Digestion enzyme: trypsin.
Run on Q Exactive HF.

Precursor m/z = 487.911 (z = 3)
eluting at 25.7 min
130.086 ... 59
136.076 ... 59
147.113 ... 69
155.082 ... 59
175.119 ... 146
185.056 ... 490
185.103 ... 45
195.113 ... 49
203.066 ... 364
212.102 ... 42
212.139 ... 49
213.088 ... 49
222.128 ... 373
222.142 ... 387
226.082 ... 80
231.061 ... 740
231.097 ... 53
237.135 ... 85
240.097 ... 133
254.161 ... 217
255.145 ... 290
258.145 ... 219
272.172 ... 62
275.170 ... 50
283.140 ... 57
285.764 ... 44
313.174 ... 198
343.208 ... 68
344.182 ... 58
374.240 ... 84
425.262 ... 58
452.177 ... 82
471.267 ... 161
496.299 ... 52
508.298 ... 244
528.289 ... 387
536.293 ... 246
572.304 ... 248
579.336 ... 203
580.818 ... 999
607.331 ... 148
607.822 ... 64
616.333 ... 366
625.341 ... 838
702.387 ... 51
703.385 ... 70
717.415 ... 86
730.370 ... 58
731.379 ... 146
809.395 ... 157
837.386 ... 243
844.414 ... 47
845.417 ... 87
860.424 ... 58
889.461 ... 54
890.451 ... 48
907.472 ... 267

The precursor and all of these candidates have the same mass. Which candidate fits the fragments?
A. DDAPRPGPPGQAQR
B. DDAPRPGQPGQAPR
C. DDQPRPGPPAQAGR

Which one? B, DDAPRPGQPGQAPR. Matches (b and y ions) = 5 for A, 12 for B and 3 for C.

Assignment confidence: 0.99
Ions assigned:
ion	m/z
internal PG	155.082
y1	175.119
a2	203.066
b2	231.061
y2-H2O	254.161
y2-NH3	255.145
y2	272.172
internal PGQ	283.140
y6^2+	313.174
y3	343.208
y4	471.267
y5	528.289
internal PRPGQ	536.293
y11-NH3^2+	572.304
y11^2+	580.818
y12-NH3^2+	607.822
y12^2+	616.333
y6	625.341
a8	809.395
b8	837.386
y9-NH3	890.451
y9	907.472